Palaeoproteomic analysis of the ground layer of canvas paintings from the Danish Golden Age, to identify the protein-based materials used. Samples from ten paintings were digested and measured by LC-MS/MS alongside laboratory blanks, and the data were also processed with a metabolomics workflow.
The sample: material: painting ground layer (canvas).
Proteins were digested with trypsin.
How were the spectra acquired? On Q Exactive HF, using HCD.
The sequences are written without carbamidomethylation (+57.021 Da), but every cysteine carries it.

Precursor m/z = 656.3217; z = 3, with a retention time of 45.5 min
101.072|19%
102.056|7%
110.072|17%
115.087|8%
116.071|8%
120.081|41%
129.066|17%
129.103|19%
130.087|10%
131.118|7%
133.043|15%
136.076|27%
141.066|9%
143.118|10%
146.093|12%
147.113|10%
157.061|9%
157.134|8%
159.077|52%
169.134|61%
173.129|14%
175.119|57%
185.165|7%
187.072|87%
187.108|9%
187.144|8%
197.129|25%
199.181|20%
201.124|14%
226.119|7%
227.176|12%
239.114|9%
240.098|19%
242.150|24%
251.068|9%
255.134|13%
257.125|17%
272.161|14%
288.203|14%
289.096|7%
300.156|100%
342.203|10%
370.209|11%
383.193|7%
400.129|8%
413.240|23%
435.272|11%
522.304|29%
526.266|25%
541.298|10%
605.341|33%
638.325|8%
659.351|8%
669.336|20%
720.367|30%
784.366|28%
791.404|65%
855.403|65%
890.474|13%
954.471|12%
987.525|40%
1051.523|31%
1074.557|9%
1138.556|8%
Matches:
1) DALLQQCSPVADM(ox)SFLR: 0.99
Modifications: oxidation on M13; Precursor mass error: +7.3 ppm; Explained intensity: 76%; Bond coverage: 14 of 16; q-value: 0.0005; Stretches of unproven order: D1-A2, Q6-C7
Interpreted peaks:
* 300.156 = b3
* 187.072 = b2
* 855.403 = y7
* 791.404 = y7-CH4SO
* 169.134 = int(PV-CO)
* 175.119 = y1
* 159.077 = a2
* 120.081 = immonium F
* 987.525 = y9-CH4SO
* 605.341 = y5-CH4SO
* 1051.523 = y9
* 720.367 = y6-CH4SO
* 522.304 = y4
* 784.366 = y6
* 526.266 = y9^2
* 197.129 = int(PV)
* 242.150 = int(LQ)
* 413.240 = b4
* 199.181 = int(LL-CO)
* 669.336 = y5
* 101.072 = immonium Q
* 257.125 = int(QQ)
* 133.043 = immonium C(cam)
* 288.203 = y2
* 272.161 = a3
* 890.474 = y8-CH4SO
* 954.471 = y8
* 227.176 = int(LL)
* 370.209 = int(LQQ)
* 435.272 = y3
* 541.298 = b5
* 1074.557 = y10-CH4SO
* 1138.556 = y10
* 289.096 = int(QC)
* 383.193 = int(PVAD)